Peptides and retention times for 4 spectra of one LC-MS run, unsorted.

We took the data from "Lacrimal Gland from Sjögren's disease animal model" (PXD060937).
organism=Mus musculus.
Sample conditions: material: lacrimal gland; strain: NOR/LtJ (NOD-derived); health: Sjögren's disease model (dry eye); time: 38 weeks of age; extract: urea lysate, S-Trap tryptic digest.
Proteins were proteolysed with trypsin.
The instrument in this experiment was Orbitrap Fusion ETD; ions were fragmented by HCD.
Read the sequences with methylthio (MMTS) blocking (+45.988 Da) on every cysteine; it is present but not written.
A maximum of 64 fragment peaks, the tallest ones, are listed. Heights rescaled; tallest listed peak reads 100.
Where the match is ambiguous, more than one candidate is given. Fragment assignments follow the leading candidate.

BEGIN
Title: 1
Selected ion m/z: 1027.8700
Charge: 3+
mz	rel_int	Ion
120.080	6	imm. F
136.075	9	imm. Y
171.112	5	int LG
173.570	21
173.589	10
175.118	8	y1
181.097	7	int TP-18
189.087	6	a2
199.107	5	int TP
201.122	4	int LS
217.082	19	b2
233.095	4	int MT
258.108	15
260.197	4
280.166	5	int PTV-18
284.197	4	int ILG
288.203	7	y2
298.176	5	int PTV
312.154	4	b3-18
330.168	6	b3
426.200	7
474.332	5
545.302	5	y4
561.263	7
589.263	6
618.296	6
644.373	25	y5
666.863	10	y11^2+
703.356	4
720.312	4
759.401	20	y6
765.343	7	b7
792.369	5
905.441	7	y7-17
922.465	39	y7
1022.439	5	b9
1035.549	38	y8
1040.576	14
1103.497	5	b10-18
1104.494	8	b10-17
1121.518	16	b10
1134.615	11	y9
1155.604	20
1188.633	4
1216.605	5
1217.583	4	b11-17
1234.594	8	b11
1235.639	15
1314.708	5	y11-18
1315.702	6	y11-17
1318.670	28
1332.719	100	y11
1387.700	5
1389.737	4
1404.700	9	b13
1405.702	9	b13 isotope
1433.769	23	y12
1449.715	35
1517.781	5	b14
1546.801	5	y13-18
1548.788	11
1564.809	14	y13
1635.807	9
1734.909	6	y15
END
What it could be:
#1 SELSSNFEQVILGLMTPTVLYDVQELR | near certain
Another precursor seems to contribute: AGEYSVMYDGFNTFTILK [z=2] - b3 258.108, y2 260.197, y4 474.332, y9 1040.576, y10 1155.604, y11 1318.670, y12 1449.715, y14 1635.807
Eluted at 120.8 min

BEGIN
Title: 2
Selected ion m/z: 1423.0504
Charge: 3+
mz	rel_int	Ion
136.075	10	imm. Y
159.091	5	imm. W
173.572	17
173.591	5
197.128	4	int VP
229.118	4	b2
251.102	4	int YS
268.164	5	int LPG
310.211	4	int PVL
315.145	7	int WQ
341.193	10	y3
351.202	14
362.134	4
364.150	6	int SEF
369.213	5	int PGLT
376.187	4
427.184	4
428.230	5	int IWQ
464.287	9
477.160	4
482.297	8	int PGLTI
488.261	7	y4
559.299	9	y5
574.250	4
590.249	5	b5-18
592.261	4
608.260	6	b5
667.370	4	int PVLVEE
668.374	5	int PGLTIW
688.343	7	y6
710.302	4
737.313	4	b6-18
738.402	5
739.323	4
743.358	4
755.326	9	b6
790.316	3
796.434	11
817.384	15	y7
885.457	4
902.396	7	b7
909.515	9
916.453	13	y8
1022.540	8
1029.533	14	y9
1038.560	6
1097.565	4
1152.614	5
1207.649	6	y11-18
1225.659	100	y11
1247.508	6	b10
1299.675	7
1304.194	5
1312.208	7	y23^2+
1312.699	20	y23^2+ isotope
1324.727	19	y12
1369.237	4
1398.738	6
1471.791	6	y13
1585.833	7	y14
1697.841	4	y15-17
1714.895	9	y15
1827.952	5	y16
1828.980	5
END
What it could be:
#1 LDYSEFFTEDVGQLPGLTIWQIENFVPVLVEEAFHGK | near certain
Eluted at 130.8 min

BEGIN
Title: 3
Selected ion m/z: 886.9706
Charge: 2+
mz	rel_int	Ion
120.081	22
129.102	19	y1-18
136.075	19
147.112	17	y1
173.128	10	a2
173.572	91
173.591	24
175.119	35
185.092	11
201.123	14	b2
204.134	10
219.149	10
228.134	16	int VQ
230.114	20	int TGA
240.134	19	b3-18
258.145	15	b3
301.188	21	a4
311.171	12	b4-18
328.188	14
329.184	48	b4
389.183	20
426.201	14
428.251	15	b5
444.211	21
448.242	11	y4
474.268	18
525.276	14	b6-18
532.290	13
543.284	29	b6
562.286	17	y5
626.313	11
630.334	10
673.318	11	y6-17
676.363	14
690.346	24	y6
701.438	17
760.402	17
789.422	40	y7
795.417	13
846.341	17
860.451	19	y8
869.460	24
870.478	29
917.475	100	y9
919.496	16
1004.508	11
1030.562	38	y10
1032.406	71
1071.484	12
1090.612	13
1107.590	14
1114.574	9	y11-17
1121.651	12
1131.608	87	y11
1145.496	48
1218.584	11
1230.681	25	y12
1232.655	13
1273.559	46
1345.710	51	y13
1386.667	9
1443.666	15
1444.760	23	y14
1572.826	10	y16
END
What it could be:
#1 VTGAVDVTLGAVQNSVDK | near certain
Eluted at 61.9 min

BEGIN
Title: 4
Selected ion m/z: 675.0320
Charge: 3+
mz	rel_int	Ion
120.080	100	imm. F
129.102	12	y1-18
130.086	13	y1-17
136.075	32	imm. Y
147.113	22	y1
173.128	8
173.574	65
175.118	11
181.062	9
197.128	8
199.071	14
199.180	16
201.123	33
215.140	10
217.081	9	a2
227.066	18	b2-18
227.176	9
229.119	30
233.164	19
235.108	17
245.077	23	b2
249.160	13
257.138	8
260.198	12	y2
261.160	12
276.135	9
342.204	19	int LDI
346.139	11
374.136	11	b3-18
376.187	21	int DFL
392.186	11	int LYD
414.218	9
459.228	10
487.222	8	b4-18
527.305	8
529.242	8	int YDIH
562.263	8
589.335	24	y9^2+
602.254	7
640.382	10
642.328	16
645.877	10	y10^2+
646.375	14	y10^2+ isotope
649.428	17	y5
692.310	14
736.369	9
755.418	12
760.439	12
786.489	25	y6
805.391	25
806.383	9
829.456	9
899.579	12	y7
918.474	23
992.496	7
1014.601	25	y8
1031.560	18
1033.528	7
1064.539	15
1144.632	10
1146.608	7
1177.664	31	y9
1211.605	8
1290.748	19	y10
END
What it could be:
#1 EDFLDILYDIHYILIK | near certain
Eluted at 115.3 min